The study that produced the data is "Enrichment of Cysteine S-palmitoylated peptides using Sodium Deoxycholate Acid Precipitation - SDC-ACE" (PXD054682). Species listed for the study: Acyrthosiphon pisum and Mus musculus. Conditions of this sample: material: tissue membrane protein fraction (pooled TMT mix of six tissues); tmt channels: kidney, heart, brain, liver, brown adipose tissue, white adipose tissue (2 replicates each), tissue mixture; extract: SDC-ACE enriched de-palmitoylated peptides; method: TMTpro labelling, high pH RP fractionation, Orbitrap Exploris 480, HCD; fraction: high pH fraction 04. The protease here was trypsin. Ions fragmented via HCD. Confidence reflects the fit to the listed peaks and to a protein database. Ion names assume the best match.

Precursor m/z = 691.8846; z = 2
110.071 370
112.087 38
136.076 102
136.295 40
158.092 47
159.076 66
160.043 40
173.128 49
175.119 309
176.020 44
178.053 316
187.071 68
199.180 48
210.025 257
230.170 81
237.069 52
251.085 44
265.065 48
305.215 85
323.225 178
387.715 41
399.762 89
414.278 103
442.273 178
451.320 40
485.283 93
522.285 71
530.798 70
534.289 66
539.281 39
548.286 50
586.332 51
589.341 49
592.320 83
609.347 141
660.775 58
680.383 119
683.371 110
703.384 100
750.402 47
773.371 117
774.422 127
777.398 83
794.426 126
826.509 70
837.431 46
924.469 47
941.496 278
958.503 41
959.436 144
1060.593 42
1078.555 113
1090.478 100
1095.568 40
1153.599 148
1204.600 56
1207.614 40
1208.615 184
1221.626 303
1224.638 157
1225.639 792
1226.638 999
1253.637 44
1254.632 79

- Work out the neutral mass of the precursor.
  Result 1381.755 Da; calc: (m/z − 1.00728) × 2.

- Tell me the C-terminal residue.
  Arginine, symbol R.

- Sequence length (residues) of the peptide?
  9 residues in total.

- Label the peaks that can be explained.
  175.119 -> y1, 609.347 -> y5, 680.383 -> y6, 794.426 -> y7, 941.496 -> y8, 442.273 -> b1, 589.341 -> b2, 703.384 -> b3, 774.422 -> b4, 387.715 -> b4^2+, 958.503 -> b6, 1095.568 -> b7, 548.286 -> b7^2+, 158.092 -> y1-17, 592.320 -> y5-17, 777.398 -> y7-17, 924.469 -> y8-17, 539.281 -> b7-18^2+, 414.278 -> a1, 683.371 -> precursor-17^2+, 110.071 -> imm. H, 112.087 -> imm. R-17, 305.215 -> whole tag

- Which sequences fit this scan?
  (tmtpro)-HFNAPSHIR
ID confidence: 99%

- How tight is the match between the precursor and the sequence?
  Theoretical m/z = 691.8843, thus error = +0.5 ppm.

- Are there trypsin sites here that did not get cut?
  Zero missed sites.